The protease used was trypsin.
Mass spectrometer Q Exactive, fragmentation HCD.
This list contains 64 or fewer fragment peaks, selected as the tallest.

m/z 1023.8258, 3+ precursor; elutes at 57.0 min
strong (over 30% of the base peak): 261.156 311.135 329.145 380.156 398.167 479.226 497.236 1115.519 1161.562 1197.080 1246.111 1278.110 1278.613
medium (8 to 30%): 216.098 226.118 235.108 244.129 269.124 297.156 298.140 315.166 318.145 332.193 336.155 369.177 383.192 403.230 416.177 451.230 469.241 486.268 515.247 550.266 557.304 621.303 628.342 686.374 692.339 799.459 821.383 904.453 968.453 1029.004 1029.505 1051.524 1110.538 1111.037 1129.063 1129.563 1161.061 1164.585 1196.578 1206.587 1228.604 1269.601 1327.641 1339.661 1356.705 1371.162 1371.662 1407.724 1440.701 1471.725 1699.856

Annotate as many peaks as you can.
261.156,y(2)
332.193,y(3)
403.230,y(4)
550.266,y(5)
621.303,y(6)
692.339,y(7)
821.383,y(8)
968.453,y(9)
1115.519,y(10)
1228.604,y(11)
1356.705,y(12)
1471.725,y(13)
1029.004,y(18)^2
1110.538,y(19)^2
1161.061,y(20)^2
1196.578,y(21)^2
1278.110,y(22)^2
1327.641,y(23)^2
1371.162,y(24)^2
329.145,b(3)
416.177,b(4)
515.247,b(5)
244.129,y(2)-17
315.166,y(3)-17
486.268,y(5)-64
557.304,y(6)-64
628.342,y(7)-64
904.453,y(9)-64
1051.524,y(10)-64
1339.661,y(12)-17
1407.724,y(13)-64
1129.063,y(20)-64^2
1164.585,y(21)-64^2
1246.111,y(22)-64^2
1269.601,y(22)-17^2
311.135,b(3)-18
398.167,b(4)-18
497.236,b(5)-18
216.098,QS internal
235.108,YA internal
318.145,YAT-18 internal
336.155,YAT internal
1029.505,y(18)^2+i
1111.037,y(19)^2+i
1129.563,y(20)-64^2+i
1161.562,y(20)^2+i
1197.080,y(21)^2+i
1278.613,y(22)^2+i
1371.662,y(24)^2+i

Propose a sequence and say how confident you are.
EAQSVYATYTQEQVDKIFFEAAM[+15.9949]AANK
Estimated probability: 99%
Next best: none